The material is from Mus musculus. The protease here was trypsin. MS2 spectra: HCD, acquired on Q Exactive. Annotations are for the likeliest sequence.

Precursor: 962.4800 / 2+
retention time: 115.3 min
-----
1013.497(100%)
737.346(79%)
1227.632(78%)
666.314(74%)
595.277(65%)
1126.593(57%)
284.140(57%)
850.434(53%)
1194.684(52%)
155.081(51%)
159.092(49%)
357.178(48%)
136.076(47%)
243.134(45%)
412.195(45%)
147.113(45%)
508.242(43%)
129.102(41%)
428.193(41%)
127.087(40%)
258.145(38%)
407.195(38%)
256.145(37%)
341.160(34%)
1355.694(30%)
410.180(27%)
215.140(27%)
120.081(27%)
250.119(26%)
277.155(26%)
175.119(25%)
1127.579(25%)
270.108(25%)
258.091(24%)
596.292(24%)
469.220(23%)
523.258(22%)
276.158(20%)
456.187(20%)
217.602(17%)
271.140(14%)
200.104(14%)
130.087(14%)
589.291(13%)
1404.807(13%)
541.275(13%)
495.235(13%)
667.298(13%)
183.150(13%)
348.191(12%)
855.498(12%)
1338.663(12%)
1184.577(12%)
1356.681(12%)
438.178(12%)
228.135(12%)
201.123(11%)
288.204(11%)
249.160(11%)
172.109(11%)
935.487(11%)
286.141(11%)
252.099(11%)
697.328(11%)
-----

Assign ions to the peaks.
127.09 internal GP-28, 129.10 y1-18, 130.09 y1-17, 136.08 Y immonium, 147.11 y1, 155.08 internal GP, 159.09 W immonium, 201.12 a2, 215.14 internal TI, 249.16 internal IY-28, 256.15 internal PW-28, 258.15 a3, 270.11 internal DGP, 276.16 y2, 277.16 internal IY, 284.14 internal PW, 286.14 b3, 341.16 internal GPW, 348.19 internal YLA, 407.20 y3, 456.19 internal DGPW, 469.22 internal GPWQ, 508.24 y4, 595.28 y5, 666.31 y6, 697.33 b6, 737.35 y7, 850.43 y8, 1013.50 y9, 1126.59 y10, 1227.63 y11, 1338.66 y12-17, 1355.69 y12

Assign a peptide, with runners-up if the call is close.
IDGPWQTIYLAASTMEK (prob. 99%)

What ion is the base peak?
That peak, m/z 1013.497, is y9: the last 9 residues (YLAASTMEK), charge 1+.

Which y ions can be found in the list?
y1, y2, y3, y4, y5, y6, y7, y8, y9, y10, y11 and y12.

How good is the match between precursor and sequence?
Calculation gives m/z 962.4797, hence an error of +0.3 ppm.